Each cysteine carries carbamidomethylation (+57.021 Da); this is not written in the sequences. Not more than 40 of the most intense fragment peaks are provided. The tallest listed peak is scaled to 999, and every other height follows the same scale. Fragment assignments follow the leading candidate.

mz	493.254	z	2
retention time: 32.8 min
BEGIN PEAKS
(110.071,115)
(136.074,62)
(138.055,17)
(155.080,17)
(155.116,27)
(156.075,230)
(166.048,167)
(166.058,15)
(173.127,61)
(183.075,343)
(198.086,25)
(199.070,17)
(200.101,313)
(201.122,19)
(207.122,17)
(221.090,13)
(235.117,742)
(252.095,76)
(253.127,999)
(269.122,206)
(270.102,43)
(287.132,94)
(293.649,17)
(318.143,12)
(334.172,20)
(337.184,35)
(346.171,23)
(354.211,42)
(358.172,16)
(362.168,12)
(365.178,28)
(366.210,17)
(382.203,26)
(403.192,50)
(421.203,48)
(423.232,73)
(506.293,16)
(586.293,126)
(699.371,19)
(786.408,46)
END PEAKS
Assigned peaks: 110.071: Imm-H | 136.074: Imm-Y | 156.075: y1 | 173.127: internal SI-CO | 183.075: b2-NH3 | 200.101: b2 | 201.122: internal SI | 221.090: internal YG | 235.117: y2-H2O | 253.127: y2 | 269.122: b3-H2O | 270.102: b3-NH3 | 287.132: b3 | 293.649: y5 2+ | 334.172: internal IYG | 366.210: y3 | 382.203: b4-H2O | 421.203: internal SIYG | 423.232: y4 | 586.293: y5 | 699.371: y6 | 786.408: y7
Putative peptide: AQSIYGIPH
How sure: 99%
Modifications: none
Share of listed intensity explained: 86%

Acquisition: The material is from Homo sapiens. Fragmentation = HCD.